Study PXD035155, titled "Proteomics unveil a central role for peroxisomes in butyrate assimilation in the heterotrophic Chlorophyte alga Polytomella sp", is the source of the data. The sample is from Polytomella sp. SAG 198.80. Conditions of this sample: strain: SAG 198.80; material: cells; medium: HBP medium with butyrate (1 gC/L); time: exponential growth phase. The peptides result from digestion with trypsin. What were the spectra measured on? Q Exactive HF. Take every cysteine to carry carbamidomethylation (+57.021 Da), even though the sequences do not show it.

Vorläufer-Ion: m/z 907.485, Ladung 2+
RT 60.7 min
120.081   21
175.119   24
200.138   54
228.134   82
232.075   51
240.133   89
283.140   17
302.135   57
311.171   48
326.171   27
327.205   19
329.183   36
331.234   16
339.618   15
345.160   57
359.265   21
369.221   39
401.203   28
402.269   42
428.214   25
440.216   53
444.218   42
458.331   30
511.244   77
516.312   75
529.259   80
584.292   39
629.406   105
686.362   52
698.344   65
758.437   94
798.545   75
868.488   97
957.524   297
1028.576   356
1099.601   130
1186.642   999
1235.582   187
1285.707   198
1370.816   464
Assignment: NLTEAVSAAAQELNAALK (very high)
Modified residues: none
Chemical formula: C77H132N22O28
Calculated mass: 1812.9581 Da
Residues the ladder does not order: N1-L2, E4-A5, A10-Q11, A16-K18
Marked peaks:
120.081   21 unassigned
175.119   24 unassigned
200.138   54 a2
228.134   82 b2
232.075   51 unassigned
240.133   89 unassigned
283.140   17 unassigned
302.135   57 TEA internal
311.171   48 b3-H2O
326.171   27 unassigned
327.205   19 unassigned
329.183   36 b3
331.234   16 y3
339.618   15 unassigned
345.160   57 unassigned
359.265   21 unassigned
369.221   39 unassigned
401.203   28 TEAV internal
402.269   42 y4
428.214   25 ELNA internal
440.216   53 b4-H2O
444.218   42 unassigned
458.331   30 unassigned
511.244   77 b5-H2O
516.312   75 y5
529.259   80 b5
584.292   39 unassigned
629.406   105 y6
686.362   52 unassigned
698.344   65 b7-NH3
758.437   94 y7
798.545   75 unassigned
868.488   97 y8-H2O
957.524   297 y9
1028.576   356 y10
1099.601   130 y11
1186.642   999 y12
1235.582   187 unassigned
1285.707   198 y13
1370.816   464 unassigned